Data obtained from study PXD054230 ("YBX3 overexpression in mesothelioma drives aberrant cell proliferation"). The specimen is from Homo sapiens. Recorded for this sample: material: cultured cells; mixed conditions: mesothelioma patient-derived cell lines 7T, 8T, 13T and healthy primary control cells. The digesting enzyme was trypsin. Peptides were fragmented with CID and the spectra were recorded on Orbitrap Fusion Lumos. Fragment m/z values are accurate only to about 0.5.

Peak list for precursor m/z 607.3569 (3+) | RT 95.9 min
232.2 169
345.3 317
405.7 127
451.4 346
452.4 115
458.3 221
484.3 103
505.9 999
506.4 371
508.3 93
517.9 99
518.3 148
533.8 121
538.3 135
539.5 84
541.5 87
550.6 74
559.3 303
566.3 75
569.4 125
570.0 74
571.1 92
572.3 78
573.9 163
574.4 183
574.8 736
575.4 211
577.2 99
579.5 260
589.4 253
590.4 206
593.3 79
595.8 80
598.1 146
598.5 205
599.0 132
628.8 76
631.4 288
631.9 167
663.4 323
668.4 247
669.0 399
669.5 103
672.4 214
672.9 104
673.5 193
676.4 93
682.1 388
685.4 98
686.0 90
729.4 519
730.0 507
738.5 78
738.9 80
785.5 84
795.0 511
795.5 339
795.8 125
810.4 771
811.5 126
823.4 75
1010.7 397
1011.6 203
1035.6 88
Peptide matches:
#1 [TMTpro]-TQEFPQILTLIGR (99%)
Chemical formula: C77[13C]7H139N19[15N]2O23; Calculated mass: 1819.0528 Da; Precursor mass error: -2.2 ppm; Bonds covered: 9 of 12; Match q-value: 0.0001; Source protein: Endoplasmic reticulum aminopeptidase 1 (ERAP1, Q9NZ08); Taxon: Homo sapiens
Peak identities: 232.2 is y2+, 345.3 is y3+, 458.3 is y4+, 559.3 is y5+, 672.4 is y6+, 785.5 is y7+, 1010.7 is y9+, 505.9 is y9++, 579.5 is y10++, 663.4 is b3+, 810.4 is b4+, 1035.6 is b6+, 518.3 is b6++, 574.8 is b7++, 631.4 is b8++, 682.1 is b9++, 738.9 is b10++, 795.0 is b11++, 823.4 is b12++, 672.9 is b9-H2O++, 729.4 is b10-H2O++, 811.5 is b4+ isotope, 1011.6 is y9+ isotope